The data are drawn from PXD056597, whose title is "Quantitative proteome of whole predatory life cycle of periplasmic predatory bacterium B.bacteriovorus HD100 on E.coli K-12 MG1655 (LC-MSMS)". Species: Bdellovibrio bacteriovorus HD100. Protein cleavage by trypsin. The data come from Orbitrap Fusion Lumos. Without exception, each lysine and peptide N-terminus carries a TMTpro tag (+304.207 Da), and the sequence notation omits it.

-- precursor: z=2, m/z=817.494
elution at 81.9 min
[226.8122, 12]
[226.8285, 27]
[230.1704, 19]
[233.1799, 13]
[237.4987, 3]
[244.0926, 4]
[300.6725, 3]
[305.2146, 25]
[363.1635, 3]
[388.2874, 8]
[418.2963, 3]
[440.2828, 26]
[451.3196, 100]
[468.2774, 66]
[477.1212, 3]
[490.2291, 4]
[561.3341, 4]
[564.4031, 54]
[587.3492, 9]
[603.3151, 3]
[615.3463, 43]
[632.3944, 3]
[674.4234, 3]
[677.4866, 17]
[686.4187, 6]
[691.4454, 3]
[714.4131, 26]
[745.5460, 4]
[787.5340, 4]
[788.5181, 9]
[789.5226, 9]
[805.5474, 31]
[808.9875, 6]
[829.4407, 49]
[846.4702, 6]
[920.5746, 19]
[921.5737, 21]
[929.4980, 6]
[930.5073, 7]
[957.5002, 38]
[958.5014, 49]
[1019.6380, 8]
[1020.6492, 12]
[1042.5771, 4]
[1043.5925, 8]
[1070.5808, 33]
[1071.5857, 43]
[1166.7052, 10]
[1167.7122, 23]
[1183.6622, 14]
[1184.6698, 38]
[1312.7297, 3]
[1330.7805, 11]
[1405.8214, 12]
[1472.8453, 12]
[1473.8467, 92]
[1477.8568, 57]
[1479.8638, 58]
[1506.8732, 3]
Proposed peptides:
  YFVDQIIK 99%
Calculated monoisotopic mass: 1632.9736 Da
Observed mass: 1632.973 Da
Residues the ladder does not order: none
Fragment ions:
  451.3196 y1
  564.4031 y2
  677.4866 y3
  805.5474 y4
  920.5746 y5
  1019.6380 y6
  1166.7052 y7
  468.2774 b1
  615.3463 b2
  714.4131 b3
  829.4407 b4
  957.5002 b5
  1070.5808 b6
  1183.6622 b7
  787.5340 y4-H2O
  788.5181 y4-NH3
  440.2828 a1
  587.3492 a2
  686.4187 a3
  929.4980 a5
  808.9875 prec-NH3 2+
  244.0926 internal DQ
  490.2291 internal FVDQ
  305.2146 whole tag
  789.5226 y4-NH3 M+1
  921.5737 y5 M+1
  930.5073 a5 M+1
  1071.5857 b6 M+1